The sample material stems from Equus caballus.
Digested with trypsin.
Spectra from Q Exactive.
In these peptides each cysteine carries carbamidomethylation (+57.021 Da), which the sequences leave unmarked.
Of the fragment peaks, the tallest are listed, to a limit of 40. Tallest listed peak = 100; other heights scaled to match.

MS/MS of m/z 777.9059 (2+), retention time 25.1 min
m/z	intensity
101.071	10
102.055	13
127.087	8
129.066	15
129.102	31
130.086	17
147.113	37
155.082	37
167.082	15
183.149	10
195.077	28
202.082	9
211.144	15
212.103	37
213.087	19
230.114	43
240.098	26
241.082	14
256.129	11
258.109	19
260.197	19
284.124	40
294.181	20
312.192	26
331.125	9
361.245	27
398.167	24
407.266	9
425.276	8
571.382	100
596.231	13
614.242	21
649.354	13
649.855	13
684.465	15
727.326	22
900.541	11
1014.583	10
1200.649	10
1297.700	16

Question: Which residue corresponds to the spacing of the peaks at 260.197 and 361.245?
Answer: The observed gap, 101.048, agrees with the residue mass of threonine (T), 101.048.

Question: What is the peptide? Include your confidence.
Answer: QEPGENSEIPLTLK (confident, 99%)

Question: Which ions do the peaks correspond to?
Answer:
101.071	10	a1
102.055	13	imm(E)
127.087	8	PG-CO internal
129.066	15	none
129.102	31	y1-H2O
130.086	17	y1-NH3
147.113	37	y1
155.082	37	PG internal
167.082	15	none
183.149	10	IP-CO internal
195.077	28	none
202.082	9	NS internal
211.144	15	IP internal
212.103	37	none
213.087	19	none
230.114	43	a2
240.098	26	b2-H2O
241.082	14	b2-NH3
256.129	11	none
258.109	19	b2
260.197	19	y2
284.124	40	EPG internal
294.181	20	PLT-H2O internal
312.192	26	PLT internal
331.125	9	ENS internal
361.245	27	y3
398.167	24	PGEN internal
407.266	9	none
425.276	8	IPLT internal
571.382	100	y5
596.231	13	none
614.242	21	PGENSE internal
649.354	13	y12 2+
649.855	13	y12 2+ M+1
684.465	15	y6
727.326	22	none
900.541	11	y8
1014.583	10	y9
1200.649	10	y11
1297.700	16	y12

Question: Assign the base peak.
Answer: m/z 571.382 is identified as y5, representing the last 5 residues (PLTLK), charge 1+.